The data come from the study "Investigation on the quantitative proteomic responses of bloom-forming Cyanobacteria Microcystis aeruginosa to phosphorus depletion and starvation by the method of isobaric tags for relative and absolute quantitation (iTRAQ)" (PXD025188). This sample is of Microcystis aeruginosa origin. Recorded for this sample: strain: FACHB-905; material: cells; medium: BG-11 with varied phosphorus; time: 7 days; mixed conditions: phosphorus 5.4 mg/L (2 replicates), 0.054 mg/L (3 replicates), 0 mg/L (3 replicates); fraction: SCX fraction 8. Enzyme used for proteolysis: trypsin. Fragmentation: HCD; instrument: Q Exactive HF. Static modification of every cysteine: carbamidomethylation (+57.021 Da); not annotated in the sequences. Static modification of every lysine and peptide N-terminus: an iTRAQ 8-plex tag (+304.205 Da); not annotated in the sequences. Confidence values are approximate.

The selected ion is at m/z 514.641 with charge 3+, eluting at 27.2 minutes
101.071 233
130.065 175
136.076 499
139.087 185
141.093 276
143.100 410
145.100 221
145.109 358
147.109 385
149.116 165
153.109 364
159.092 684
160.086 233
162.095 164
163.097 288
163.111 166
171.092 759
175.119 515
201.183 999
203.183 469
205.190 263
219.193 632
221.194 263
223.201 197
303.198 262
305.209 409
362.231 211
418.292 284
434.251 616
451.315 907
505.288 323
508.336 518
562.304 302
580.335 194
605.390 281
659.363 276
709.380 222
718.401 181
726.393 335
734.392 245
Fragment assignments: 451.315 y1+; 508.336 y2+; 605.390 y3+; 303.198 y3++; 434.251 b1+; 505.288 b2+; 659.363 b4-H2O+; 305.209 cleaved tag
Hits: {"EAATFIPGK": "strong, 95%"}
Calculated mass: 1540.9075 Da; Matched intensity: 25%; Backbone bonds with an ion: 5 of 8; Order taken from the database: A3-I6